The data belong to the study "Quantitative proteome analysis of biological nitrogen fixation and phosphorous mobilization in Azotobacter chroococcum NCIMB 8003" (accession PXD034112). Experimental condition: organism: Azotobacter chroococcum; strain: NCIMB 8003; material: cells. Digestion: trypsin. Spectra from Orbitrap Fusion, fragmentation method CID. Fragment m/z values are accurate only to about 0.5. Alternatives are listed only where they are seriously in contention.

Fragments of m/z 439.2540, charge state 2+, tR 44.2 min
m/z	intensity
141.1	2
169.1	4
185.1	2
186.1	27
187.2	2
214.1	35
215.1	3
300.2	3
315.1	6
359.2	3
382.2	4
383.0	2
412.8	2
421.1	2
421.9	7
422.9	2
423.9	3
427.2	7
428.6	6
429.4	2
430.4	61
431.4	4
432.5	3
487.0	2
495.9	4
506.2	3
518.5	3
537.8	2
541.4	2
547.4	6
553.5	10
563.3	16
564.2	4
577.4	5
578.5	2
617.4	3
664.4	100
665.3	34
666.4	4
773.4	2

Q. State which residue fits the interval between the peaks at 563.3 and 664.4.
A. With a residue mass of 101.0, threonine (T) matches the gap of 101.1.

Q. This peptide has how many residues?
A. 8 residues in total.

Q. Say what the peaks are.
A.
ion	m/z
y3	359.2
y4	506.2
y5	563.3
y6	664.4
b2	214.1
b3	315.1
a2	186.1
parent-H2O++	430.4
y5 M+1	564.2
y6 M+1	665.3

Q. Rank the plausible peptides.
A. NVTGFALR (99%)

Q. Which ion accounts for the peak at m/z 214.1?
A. The peak at m/z 214.1 belongs to b2, i.e. the first 2 residues (NV), charge 1+.

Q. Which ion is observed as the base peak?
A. The peak at m/z 664.4 comes from y6, that is, the last 6 residues (TGFALR), charge 1+.

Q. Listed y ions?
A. y3, y4, y5 and y6.

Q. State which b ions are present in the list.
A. b2 and b3.